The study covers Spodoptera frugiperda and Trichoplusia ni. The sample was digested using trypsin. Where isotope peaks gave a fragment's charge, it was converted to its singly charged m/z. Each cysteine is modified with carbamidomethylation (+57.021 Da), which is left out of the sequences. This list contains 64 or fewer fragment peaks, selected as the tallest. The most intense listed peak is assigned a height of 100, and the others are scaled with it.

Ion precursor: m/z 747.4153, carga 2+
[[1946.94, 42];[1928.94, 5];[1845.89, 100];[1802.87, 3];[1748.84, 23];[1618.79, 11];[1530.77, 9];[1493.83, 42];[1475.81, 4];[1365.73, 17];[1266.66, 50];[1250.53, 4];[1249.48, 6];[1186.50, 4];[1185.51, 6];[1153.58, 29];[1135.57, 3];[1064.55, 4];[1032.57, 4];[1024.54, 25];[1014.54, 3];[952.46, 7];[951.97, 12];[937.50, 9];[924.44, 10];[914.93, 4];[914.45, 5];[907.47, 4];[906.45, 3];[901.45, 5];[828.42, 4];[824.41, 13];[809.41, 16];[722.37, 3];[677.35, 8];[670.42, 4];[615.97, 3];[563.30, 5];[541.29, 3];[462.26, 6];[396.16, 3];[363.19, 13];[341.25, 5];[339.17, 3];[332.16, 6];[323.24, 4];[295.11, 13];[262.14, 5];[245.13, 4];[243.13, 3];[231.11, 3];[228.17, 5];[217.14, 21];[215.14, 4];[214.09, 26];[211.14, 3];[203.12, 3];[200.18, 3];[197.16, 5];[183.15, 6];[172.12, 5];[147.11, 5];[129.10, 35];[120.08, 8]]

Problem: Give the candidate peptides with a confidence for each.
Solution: KVIESLFNTVTDK - firm, 99%

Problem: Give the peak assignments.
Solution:
m/z 1266.66: y11
m/z 1493.83: precursor
m/z 129.10: y1-H2O
m/z 1153.58: y10
m/z 1024.54: y9
m/z 1365.73: y12
m/z 363.19: y3
m/z 824.41: y7
m/z 937.50: y8
m/z 677.35: y6
m/z 120.08: immonium F
m/z 462.26: y4
m/z 228.17: b2
m/z 262.14: y2
m/z 341.25: b3
m/z 147.11: y1
m/z 563.30: y5
m/z 670.42: b6
m/z 1032.57: b9
m/z 323.24: b3-H2O
m/z 1135.57: y10-H2O
m/z 200.18: a2
m/z 211.14: b2-NH3